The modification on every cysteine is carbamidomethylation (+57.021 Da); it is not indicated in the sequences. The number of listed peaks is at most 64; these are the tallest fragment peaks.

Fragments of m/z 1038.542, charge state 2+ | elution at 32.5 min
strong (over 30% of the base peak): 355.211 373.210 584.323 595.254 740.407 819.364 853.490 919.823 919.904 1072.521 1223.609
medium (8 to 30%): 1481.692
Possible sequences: {"HIQFLTLPENFISYPEK": 0.60, "something else": 0.40}
Neutral mass: 2075.069 Da
Explained peaks:
y3 373.210
b6 740.407
b7 853.490
y10 1223.609

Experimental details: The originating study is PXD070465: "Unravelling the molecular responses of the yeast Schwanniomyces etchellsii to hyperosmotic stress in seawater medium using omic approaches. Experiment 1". Sample conditions: organism: Schwanniomyces etchellsii; strain: CECT 11406; material: yeast cells. The protein sample was treated with trypsin for digestion. Spectra from TripleTOF 6600+.